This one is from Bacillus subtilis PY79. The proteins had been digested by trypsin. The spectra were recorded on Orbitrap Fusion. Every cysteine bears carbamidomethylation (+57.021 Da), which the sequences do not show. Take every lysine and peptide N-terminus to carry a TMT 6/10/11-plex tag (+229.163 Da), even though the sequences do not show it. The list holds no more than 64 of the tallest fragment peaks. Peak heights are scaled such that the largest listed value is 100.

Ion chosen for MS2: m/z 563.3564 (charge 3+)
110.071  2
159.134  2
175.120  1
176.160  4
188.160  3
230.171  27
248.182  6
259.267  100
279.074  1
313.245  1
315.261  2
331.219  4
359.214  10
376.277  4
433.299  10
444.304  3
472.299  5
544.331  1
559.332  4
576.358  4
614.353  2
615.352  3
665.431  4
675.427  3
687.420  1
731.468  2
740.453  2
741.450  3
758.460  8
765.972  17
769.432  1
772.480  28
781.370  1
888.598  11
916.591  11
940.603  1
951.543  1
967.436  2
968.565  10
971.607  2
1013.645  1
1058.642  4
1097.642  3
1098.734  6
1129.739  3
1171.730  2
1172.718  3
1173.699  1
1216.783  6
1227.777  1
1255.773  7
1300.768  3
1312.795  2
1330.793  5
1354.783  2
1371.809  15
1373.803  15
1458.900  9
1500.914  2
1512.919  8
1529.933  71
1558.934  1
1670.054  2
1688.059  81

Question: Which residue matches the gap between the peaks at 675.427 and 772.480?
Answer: The spacing of 97.053 matches proline (P), whose residue mass is 97.053.

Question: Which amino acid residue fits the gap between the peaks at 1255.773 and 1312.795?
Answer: For a gap of 57.022, the match is glycine (G), with residue mass 57.021.

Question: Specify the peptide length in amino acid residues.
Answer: 9 amino acid residues.

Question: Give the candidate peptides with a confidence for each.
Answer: EISKPIEGK (99%)

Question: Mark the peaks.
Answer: 1688.059 prec, 772.480 y5, 230.171 whole tag, 916.591 b4, 888.598 a4, 359.214 b1, 433.299 y2, 1255.773 b7, 1216.783 y7, 472.299 b2, 376.277 y1, 559.332 b3, 331.219 a1, 665.431 y8++, 444.304 a2, 1129.739 y6, 675.427 y4, 1312.795 b8, 1227.777 a7, 1013.645 b5, 544.331 y3-H2O

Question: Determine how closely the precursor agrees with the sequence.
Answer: Using the theoretical m/z of 563.3569, one obtains an error of -0.9 ppm.

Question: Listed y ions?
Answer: y1, y2, y4, y5, y6, y7 and y8.

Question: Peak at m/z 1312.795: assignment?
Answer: m/z 1312.795 = b8; the first 8 residues (EISKPIEG), charge 1+.